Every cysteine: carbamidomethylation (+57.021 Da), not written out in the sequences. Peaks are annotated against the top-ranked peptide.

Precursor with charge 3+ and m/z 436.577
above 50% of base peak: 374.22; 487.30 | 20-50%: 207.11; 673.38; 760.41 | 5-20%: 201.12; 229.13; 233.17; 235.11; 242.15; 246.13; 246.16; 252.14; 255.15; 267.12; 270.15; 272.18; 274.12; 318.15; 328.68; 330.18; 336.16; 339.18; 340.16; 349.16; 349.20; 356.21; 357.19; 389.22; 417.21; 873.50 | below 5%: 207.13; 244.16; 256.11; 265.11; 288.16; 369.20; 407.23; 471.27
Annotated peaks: {"201.12": "b2+", "207.11": "internal SF-CO", "229.13": "y2-NH3+", "235.11": "internal SF", "242.15": "internal IQ", "244.16": "y4++", "246.13": "internal SW-CO", "246.16": "y2+", "256.11": "internal SW-H2O", "270.15": "b3-H2O+", "274.12": "internal SW", "288.16": "b3+", "318.15": "internal TSF-H2O", "328.68": "y5-NH3++", "336.16": "internal TSF", "356.21": "y3-H2O+", "357.19": "y3-NH3+", "374.22": "y3+", "417.21": "b4-H2O+", "487.30": "y4+", "673.38": "y5+", "760.41": "y6+", "873.50": "y7+"}
Possible identities: {"VTSFLSWIQAR": "85%", "VTSFISWIQAR": "15%"}
Modifications: none; Chemical formula: C61H94N16O16; Theoretical neutral mass: 1306.7034 Da; Cleavages seen: 8 of 10

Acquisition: Sample species: Galleria mellonella. Conditions of this sample: material: saliva; time: larva; medium: beeswax. Proteins were proteolysed with trypsin. Acquisition instrument: Q Exactive HF.